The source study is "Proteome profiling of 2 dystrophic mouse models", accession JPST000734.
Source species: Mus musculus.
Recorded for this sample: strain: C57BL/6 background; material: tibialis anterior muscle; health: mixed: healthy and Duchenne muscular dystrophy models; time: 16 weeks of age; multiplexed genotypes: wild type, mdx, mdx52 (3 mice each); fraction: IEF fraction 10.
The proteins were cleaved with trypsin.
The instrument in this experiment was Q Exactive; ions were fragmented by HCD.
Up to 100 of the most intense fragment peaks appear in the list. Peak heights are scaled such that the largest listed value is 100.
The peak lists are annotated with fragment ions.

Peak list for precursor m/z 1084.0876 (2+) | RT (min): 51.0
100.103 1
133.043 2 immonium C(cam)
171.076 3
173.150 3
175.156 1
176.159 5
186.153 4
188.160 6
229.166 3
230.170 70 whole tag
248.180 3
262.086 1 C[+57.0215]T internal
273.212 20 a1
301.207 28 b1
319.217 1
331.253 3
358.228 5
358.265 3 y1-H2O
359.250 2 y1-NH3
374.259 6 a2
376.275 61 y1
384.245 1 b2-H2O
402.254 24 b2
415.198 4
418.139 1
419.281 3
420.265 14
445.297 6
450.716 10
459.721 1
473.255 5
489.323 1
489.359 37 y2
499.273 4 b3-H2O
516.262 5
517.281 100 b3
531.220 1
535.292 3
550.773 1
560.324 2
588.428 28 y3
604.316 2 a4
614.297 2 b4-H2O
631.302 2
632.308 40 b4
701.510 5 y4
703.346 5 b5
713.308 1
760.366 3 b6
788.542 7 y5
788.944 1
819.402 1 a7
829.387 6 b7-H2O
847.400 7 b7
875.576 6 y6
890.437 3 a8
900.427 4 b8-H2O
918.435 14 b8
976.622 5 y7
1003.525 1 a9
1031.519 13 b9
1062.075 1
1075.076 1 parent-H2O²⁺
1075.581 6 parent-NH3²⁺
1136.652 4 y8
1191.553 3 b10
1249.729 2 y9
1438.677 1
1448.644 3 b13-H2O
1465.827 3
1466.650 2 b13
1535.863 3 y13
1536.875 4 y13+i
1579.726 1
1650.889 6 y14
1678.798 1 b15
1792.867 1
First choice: [+229.1629]-ATN[+0.9840]DAGSALC[+57.0215]TSSIVIK[+229.1629] - 99%
Formula: C86[13C]8H161N21[15N]2O32S
Precursor error: -0.1 ppm
Share of listed intensity explained: 84%
Precursor neutral mass: 2166.161 Da
Order not shown by the fragments: none